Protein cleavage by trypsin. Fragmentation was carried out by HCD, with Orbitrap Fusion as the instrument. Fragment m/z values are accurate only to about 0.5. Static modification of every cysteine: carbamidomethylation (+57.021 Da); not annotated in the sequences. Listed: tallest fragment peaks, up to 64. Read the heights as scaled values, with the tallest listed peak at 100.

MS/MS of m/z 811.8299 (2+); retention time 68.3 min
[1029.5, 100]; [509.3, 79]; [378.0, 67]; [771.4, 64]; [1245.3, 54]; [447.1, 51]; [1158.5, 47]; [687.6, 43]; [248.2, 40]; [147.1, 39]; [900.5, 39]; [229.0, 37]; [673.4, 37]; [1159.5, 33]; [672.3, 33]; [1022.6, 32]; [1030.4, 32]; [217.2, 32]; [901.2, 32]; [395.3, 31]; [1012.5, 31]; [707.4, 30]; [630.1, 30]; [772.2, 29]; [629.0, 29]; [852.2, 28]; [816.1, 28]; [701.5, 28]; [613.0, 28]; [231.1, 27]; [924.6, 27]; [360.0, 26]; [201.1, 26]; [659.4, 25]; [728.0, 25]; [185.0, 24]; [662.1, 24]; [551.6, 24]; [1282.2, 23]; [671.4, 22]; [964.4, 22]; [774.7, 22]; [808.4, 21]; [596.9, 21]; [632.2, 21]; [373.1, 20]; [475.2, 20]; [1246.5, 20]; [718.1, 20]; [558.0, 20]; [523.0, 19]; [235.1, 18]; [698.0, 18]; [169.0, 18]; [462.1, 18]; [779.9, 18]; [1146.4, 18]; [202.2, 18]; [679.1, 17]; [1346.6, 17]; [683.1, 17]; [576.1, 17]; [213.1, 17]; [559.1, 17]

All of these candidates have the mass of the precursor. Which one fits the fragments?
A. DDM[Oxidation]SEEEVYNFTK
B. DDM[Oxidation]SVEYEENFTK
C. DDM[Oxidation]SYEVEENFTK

The answer is A.

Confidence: 0.99
Ions assigned: y8 (1029.5), y4 (509.3), b3 (378.0), y6 (771.4), y10 (1245.3), b4-H2O (447.1), y9 (1158.5), y2 (248.2), y1 (147.1), y7 (900.5), y9 isotope (1159.5), y5 (672.3), y8 isotope (1030.4), y3 (395.3), y6 isotope (772.2), b7 (852.2), b2 (231.1), b3-H2O (360.0), b5-H2O (576.1), b2-H2O (213.1)